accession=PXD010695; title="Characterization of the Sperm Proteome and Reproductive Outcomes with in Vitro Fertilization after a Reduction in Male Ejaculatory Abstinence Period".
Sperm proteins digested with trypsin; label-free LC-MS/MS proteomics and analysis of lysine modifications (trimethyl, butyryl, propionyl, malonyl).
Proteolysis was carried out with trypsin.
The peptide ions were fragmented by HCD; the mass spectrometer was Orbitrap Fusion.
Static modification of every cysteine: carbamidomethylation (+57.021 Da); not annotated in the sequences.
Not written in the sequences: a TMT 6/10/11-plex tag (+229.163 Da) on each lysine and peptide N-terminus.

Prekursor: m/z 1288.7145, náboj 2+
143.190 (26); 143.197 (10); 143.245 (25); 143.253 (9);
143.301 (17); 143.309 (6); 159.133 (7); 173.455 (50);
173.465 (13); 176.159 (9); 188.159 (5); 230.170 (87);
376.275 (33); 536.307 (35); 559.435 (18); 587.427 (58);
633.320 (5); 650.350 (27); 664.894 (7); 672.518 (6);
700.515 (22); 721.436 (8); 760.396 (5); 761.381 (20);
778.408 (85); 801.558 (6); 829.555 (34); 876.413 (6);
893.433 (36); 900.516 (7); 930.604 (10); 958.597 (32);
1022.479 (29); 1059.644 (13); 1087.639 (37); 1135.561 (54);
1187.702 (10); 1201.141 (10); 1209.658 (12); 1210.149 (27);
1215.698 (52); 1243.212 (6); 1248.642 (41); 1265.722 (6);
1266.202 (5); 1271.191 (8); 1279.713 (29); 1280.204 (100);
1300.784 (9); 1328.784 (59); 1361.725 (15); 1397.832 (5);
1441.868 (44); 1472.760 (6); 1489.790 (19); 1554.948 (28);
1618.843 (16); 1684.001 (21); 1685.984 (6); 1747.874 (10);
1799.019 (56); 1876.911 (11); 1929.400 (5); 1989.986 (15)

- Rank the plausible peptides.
  KLEEEQIILEDQNCK
Conf.: high, 99%

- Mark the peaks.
  376.275: y_1+; 536.307: y_2+; 650.350: y_3+; 778.408: y_4+; 893.433: y_5+; 1022.479: y_6+; 1135.561: y_7+; 1248.642: y_8+; 1361.725: y_9+; 1489.790: y_10+; 1618.843: y_11+; 1747.874: y_12+; 1876.911: y_13+; 1989.986: y_14+; 587.427: b_1+; 700.515: b_2+; 829.555: b_3+; 958.597: b_4+; 1087.639: b_5+; 1215.698: b_6+; 1328.784: b_7+; 664.894: b_7++; 1441.868: b_8+; 721.436: b_8++; 1554.948: b_9+; 1684.001: b_10+; 1799.019: b_11+; 633.320: y_3-NH3+; 760.396: y_4-H2O+; 761.381: y_4-NH3+; 876.413: y_5-NH3+; 1472.760: y_10-NH3+; 559.435: a_1+; 672.518: a_2+; 801.558: a_3+; 930.604: a_4+; 1059.644: a_5+; 1187.702: a_6+; 1300.784: a_7+; 1279.713: parent-H2O++; 1280.204: parent-NH3++; 230.170: tag ion

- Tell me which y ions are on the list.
  y1, y2, y3, y4, y5, y6, y7, y8, y9, y10, y11, y12, y13 and y14.

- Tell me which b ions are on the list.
  b1, b2, b3, b4, b5, b6, b7, b8, b9, b10 and b11.